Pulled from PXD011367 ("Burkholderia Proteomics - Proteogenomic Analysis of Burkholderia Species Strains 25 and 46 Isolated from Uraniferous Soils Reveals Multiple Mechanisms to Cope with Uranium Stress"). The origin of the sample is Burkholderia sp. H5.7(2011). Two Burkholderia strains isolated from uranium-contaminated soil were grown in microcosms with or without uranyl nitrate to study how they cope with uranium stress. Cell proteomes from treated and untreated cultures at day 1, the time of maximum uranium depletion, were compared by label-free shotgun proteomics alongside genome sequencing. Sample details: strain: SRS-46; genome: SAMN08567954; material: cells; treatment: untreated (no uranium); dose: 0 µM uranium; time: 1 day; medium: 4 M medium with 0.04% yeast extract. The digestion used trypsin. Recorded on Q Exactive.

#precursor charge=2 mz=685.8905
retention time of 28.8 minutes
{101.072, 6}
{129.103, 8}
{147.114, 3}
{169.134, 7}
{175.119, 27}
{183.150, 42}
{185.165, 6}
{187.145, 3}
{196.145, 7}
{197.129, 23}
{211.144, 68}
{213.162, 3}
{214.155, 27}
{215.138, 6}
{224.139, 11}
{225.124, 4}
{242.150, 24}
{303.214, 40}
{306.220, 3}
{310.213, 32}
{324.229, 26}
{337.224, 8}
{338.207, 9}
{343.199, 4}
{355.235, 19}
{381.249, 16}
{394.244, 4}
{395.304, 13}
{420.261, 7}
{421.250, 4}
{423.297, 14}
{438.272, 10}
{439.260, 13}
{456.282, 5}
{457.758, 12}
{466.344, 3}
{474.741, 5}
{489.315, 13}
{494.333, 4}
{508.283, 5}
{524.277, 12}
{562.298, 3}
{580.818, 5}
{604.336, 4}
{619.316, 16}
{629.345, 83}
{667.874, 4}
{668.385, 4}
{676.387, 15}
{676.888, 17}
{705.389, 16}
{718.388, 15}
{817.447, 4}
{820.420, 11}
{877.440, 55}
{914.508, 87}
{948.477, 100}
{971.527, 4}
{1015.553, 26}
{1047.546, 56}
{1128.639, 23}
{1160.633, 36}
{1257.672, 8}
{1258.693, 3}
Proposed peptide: IPLVAGDTDSVKR
Confidence: firm, 99%
PTMs: none
Chemical formula: C59H103N17O20
Error: +7.2 ppm
Cleavages seen: 10 of 12
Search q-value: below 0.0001
Observed mass: 1369.766 Da
Order not shown by the fragments: T8-D9, S10-V11
Peak annotations:
* 175.119 = y_1+
* 183.150 = a_2+
* 185.165 = LV-CO internal
* 211.144 = b_2+
* 213.162 = LV internal
* 303.214 = y_2+
* 306.220 = b_3-H2O+
* 310.213 = PLV internal
* 324.229 = b_3+
* 381.249 = PLVA internal
* 395.304 = a_4+
* 423.297 = b_4+
* 438.272 = PLVAG internal
* 474.741 = y_9++
* 489.315 = y_4+
* 494.333 = b_5+
* 524.277 = y_10++
* 580.818 = y_11++
* 629.345 = y_12++
* 676.888 = precursor-H2O++
* 705.389 = y_6+
* 820.420 = y_7+
* 877.440 = y_8+
* 948.477 = y_9+
* 1047.546 = y_10+
* 1160.633 = y_11+
* 1257.672 = y_12+